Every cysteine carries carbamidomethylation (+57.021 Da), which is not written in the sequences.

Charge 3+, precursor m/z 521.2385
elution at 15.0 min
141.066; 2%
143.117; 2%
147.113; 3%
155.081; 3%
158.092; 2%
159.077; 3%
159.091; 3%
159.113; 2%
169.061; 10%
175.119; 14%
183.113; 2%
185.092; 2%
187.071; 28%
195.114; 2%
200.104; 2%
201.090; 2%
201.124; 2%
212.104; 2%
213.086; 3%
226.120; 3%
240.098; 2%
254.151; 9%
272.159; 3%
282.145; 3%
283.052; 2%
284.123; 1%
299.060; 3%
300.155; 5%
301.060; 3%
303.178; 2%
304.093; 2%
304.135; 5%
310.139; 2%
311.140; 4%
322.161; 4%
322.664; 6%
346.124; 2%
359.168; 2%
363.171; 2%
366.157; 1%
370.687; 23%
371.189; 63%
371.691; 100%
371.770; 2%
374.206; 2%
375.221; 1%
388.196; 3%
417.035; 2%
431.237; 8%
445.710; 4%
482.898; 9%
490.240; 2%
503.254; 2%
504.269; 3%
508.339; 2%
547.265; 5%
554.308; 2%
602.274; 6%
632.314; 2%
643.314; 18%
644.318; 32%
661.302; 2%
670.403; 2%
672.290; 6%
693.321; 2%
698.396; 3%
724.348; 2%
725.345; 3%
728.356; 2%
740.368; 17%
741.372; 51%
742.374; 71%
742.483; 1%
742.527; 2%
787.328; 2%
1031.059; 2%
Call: DSRPSEDREWER
Probability correct: 90%
Modified residues: none | Molecular formula: C63H96N22O25 | Calculated mass: 1560.6917 Da | Precursor error: +1.3 ppm | Share of listed intensity explained: 9% | Bond coverage: 6 of 11 | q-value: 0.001 | From protein: Eukaryotic translation initiation factor 3 subunit A (EIF3A, A0AAA9S6A7) | Residues: 1173-1184 | Neutral mass: 1560.694 Da
Explained peaks: 158.092 (y1-NH3), 159.091 (W immonium), 175.119 (y1), 359.168 (b3), 388.196 (y5(2+)), 445.710 (y6(2+)), 482.898 (y11(3+)), 490.240 (y3), 602.274 (y9(2+)), 672.290 (b6), 787.328 (b7)
Further peaks fit a co-eluting peptide: EGIPPDQQR (2+), giving 187.071 (b2), 300.155 (b3), 303.178 (y2), 431.237 (y3), 643.314 (y5), 740.368 (y6)

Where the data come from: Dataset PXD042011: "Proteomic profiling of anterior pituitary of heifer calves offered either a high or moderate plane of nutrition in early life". This one is from Bos taurus. Proteins were proteolysed with trypsin. Instrument: Q Exactive HF; fragmentation: HCD.